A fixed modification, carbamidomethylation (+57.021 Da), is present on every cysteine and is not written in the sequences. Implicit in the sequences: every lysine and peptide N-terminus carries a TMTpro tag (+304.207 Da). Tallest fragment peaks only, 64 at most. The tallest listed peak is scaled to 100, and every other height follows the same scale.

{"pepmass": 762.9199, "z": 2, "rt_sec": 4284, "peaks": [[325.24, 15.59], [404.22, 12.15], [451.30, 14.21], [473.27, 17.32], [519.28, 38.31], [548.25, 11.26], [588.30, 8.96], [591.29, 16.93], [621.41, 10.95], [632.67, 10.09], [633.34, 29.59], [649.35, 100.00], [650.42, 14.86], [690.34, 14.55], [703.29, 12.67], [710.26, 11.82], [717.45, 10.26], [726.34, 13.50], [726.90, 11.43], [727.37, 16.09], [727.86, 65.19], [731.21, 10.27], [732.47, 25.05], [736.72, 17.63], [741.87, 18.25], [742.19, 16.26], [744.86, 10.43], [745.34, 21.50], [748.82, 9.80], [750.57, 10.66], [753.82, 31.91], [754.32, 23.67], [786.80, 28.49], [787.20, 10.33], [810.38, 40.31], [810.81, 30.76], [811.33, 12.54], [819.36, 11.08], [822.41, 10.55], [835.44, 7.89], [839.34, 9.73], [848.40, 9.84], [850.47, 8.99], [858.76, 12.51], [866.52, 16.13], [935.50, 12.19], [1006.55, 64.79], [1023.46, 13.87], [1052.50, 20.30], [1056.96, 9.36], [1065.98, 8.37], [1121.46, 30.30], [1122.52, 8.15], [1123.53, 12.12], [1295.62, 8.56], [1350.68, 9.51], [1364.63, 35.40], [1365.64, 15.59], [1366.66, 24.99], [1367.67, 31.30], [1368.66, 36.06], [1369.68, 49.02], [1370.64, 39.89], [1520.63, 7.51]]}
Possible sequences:
1. VDALYGEALNR - secure
Modifications: only the fixed ones
Chemical formula: C61[13C]7H110N16[15N]2O21
Matched intensity: 24%
Bonds covered: 8 of 10
Neutral mass: 1523.825 Da
Identified fragments: {"1006.55": "y9", "519.28": "b2", "753.82": "p-18^2", "1121.46": "y10", "1052.50": "b7", "473.27": "y4", "866.52": "b5", "703.29": "b4", "935.50": "y8", "404.22": "b1", "1123.53": "b8", "822.41": "y7", "848.40": "b5-18", "1350.68": "b10", "1122.52": "y10 13C"}

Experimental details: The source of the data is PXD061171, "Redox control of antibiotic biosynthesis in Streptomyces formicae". Sample: Streptomyces formicae. Conditions of this sample: material: whole-cell biomass; medium: SFM agar; time: 5 days growth. Proteolysis was carried out with trypsin. Measured on Orbitrap Eclipse (CID). MS2 resolution: low (0.5 m/z tolerance).